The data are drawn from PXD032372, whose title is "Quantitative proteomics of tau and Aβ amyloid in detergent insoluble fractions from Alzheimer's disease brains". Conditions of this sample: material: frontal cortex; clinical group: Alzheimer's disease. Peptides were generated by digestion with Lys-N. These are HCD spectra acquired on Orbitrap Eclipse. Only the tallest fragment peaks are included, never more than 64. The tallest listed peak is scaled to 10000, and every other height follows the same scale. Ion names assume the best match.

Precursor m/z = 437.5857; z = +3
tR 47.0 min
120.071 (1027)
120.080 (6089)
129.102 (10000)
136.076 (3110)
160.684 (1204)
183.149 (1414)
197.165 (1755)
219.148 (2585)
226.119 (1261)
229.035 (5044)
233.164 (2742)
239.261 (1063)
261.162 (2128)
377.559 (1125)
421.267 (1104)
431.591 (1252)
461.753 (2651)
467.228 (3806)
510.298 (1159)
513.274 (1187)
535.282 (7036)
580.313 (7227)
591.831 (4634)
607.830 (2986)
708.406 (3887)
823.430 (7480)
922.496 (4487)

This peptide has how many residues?
It has 10 residues.

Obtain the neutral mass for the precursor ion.
Neutral mass = 3 × (m/z − 1.00728) = 1309.735 Da.

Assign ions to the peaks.
467.23: y3
580.31: y4
708.41: y5
823.43: y6
922.50: y7
461.75: y7^2
535.28: y8^2
591.83: y9^2
431.59: precursor-H2O^3
233.16: internal-LF-CO
261.16: internal-LF
120.08: Imm-F
136.08: Imm-Y

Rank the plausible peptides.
{"KLFVDKIREY": "firm, 99%"}